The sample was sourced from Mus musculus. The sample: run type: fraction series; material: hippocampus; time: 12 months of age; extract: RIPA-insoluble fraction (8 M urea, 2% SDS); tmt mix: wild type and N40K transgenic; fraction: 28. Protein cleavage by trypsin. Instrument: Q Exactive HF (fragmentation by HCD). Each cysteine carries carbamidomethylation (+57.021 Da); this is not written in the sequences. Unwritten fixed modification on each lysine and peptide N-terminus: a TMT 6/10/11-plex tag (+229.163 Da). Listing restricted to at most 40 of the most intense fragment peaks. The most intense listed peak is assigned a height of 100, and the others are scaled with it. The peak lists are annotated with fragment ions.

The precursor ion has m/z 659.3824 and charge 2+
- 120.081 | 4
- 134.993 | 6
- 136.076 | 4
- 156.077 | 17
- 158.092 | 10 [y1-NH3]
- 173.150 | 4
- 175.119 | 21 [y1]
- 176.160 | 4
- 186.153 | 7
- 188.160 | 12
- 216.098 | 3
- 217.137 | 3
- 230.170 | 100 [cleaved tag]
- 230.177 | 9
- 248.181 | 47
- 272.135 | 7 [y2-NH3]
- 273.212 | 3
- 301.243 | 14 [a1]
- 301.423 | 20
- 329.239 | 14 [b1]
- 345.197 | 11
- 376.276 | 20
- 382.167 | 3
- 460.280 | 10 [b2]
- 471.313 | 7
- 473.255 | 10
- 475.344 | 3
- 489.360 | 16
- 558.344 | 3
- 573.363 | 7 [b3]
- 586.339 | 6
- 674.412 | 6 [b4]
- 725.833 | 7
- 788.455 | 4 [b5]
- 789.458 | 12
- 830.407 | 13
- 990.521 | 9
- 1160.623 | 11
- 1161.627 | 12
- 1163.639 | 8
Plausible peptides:
- VMLTNIQNR [99%]
Calculated mass: 1316.7437 Da
Error: +4.9 ppm
Explained intensity: 39%
Backbone bonds with an ion: 6 of 8
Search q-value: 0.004
Organism: Mus musculus
Order taken from the database: I6-N8